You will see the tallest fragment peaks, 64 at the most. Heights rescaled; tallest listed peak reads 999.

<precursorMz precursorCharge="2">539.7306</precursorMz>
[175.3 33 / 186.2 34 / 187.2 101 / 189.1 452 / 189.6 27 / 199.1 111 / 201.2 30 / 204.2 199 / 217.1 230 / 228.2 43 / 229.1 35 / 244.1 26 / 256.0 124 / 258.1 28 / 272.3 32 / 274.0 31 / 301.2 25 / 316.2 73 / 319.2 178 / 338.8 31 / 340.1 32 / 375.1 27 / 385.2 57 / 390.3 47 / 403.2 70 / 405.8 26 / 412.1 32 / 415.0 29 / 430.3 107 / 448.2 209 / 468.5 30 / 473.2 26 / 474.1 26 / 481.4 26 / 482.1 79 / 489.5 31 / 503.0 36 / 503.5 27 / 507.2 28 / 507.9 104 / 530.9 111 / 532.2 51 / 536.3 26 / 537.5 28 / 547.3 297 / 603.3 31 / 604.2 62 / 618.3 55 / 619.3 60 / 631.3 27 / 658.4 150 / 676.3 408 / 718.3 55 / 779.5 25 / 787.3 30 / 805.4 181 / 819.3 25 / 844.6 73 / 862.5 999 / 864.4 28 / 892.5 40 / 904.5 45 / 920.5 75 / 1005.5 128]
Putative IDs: {"DTGEEVEDGK": "secure, 99%"}
Modifications: none
Chemical formula: C42H67N11O22
Error: +0.4 ppm
Matched intensity: 71%
Cleavages seen: 7 of 9
Protein: High mobility group nucleosome-binding domain-containing protein 5 (Hmgn5, Q9JL35)
Precursor neutral mass: 1077.447 Da
Residues whose order the peaks leave open: D1-T2, G9-K10
Peak identities:
[175.3 33 ? / 186.2 34 y(2)-H2O / 187.2 101 y(2)-NH3 / 189.1 452 a(2) / 189.6 27 ? / 199.1 111 b(2)-H2O / 201.2 30 ? / 204.2 199 y(2) / 217.1 230 b(2) / 228.2 43 ? / 229.1 35 ? / 244.1 26 ? / 256.0 124 b(3)-H2O / 258.1 28 ? / 272.3 32 ? / 274.0 31 b(3) / 301.2 25 y(3)-H2O / 316.2 73 ? / 319.2 178 y(3) / 338.8 31 ? / 340.1 32 ? / 375.1 27 ? / 385.2 57 b(4)-H2O / 390.3 47 ? / 403.2 70 b(4) / 405.8 26 ? / 412.1 32 ? / 415.0 29 ? / 430.3 107 y(4)-H2O / 448.2 209 y(4) / 468.5 30 ? / 473.2 26 ? / 474.1 26 ? / 481.4 26 ? / 482.1 79 ? / 489.5 31 ? / 503.0 36 ? / 503.5 27 ? / 507.2 28 ? / 507.9 104 ? / 530.9 111 precursor-H2O++ / 532.2 51 b(5) / 536.3 26 ? / 537.5 28 ? / 547.3 297 y(5) / 603.3 31 a(6) / 604.2 62 ? / 618.3 55 ? / 619.3 60 ? / 631.3 27 b(6) / 658.4 150 y(6)-H2O / 676.3 408 y(6) / 718.3 55 ? / 779.5 25 ? / 787.3 30 y(7)-H2O / 805.4 181 y(7) / 819.3 25 ? / 844.6 73 ? / 862.5 999 y(8) / 864.4 28 ? / 892.5 40 ? / 904.5 45 ? / 920.5 75 ? / 1005.5 128 ?]

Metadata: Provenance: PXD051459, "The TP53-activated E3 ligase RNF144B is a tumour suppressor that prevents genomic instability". Sample from Mus musculus. Sample conditions: material: oncogene-expressing (E1A, HRas G12V) mouse embryonic fibroblasts; genotype: Rnf144b knockdown (shRNA); medium: DMEM with 10% FBS. Enzyme used for proteolysis: trypsin. The mass spectrometer used was Orbitrap Eclipse, with HCD as the fragmentation method. The fragment scans are low resolution (about ±0.5 m/z).